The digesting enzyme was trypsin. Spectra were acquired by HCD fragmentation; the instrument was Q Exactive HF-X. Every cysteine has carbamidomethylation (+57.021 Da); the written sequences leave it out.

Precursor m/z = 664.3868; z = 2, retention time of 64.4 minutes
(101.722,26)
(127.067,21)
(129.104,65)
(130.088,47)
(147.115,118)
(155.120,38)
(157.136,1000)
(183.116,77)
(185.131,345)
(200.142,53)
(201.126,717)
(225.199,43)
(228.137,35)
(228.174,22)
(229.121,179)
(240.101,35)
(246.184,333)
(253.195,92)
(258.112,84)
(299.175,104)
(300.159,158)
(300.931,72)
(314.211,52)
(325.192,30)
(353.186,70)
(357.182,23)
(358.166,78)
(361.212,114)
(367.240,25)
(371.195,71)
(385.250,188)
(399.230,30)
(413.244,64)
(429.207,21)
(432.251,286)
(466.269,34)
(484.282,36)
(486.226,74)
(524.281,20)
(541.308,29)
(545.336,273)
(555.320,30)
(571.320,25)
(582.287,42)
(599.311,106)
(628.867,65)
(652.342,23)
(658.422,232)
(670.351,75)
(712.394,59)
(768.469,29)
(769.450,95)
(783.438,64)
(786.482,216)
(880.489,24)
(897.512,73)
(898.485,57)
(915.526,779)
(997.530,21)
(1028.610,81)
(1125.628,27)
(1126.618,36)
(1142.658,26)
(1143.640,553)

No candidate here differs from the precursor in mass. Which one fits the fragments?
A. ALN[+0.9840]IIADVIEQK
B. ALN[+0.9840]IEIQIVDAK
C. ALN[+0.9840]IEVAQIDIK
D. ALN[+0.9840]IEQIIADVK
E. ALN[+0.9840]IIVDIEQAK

Best fit: D
Matched ions (b and y): 9 for A, 12 for B, 10 for C, 16 for D and 8 for E.

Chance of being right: 0.99
Peak labels:
147.115  y1 +K
246.184  y2 +V
361.212  y3 +D
432.251  y4 +A
545.336  y5 +I
658.422  y6 +I
786.482  y7 +Q
915.526  y8 +E
1028.610  y9 +I
1143.640  y10 +N[+0.9840]
628.867  y11 2+ +L
185.131  b2 +AL
300.159  b3 +N[+0.9840]
413.244  b4 +I
670.351  b6 +EQ
783.438  b7 +I
129.104  y1-H2O
130.088  y1-NH3
228.174  y2-H2O
768.469  y7-H2O
769.450  y7-NH3
897.512  y8-H2O
1125.628  y10-H2O
1126.618  y10-NH3
524.281  b5-H2O
652.342  b6-H2O
157.136  a2
385.250  a4
201.126  internal-LN[+0.9840]-CO
229.121  internal-LN[+0.9840]
240.101  internal-EQ-H2O
258.112  internal-EQ
353.186  internal-IEQ-H2O
358.166  internal-N[+0.9840]IE
371.195  internal-IEQ
399.230  internal-IADV
484.282  internal-IEQI
486.226  internal-N[+0.9840]IEQ